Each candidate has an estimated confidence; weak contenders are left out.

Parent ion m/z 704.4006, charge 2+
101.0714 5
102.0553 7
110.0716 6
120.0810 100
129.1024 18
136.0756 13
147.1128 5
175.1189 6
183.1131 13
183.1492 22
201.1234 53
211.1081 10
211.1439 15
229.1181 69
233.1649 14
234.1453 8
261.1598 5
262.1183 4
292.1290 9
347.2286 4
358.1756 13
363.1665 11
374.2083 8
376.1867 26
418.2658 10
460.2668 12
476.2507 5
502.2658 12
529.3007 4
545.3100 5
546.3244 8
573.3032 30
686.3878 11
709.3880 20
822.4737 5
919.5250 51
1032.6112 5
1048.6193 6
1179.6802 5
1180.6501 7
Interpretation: EVFLPIYQAISK
Probability: 0.99
Modified residues: none
Monoisotopic mass: 1406.7810 Da
Protein: Myosin-2 essential light chain (Mlc-c, P54357)
Precursor neutral mass: 1406.787 Da
Specificity: one end was not made by the enzyme
Stretches of unproven order: E1-V2
Peak assignments:
ion	m/z
y1+	147.1128
y2+	234.1453
y3+	347.2286
y4+	418.2658
y5+	546.3244
y6+	709.3880
y7+	822.4737
y8+	919.5250
y8++	460.2668
y9+	1032.6112
y10+	1179.6802
b2+	229.1181
b3+	376.1867
y1-H2O+	129.1024
y5-NH3+	529.3007
b2-H2O+	211.1081
b3-H2O+	358.1756
a1+	102.0553
a2+	201.1234
internal LP-CO	183.1492
internal LP	211.1439
internal FL-CO	233.1649
internal FL	261.1598
internal YQ	292.1290
internal YQA	363.1665
internal PIY	374.2083
internal IYQA	476.2507
internal PIYQ	502.2658
internal PIYQA	573.3032
internal PIYQAI	686.3878
imm(Q)	101.0714
imm(F)	120.0810
imm(Y)	136.0756

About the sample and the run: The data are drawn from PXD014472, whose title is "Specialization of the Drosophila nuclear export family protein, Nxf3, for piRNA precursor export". The analysed material came from Drosophila melanogaster. The study asks how piRNA precursors from dual-strand clusters in Drosophila ovaries are exported from the nucleus, and identifies Bootlegger and Nxf3 as required factors. Nxf3 was immunoprecipitated from wild-type ovaries and its co-purifying proteins were identified by mass spectrometry. Recorded for this sample: strain: w1118; material: ovary; genotype: wild type (control); time: 3-5 days old; treatment: Nxf3 immunoprecipitation; extract: anti-Nxf3 immunoprecipitate, on-bead trypsin digest. The proteins were cleaved with trypsin. Instrument and fragmentation method: Q Exactive HF, HCD.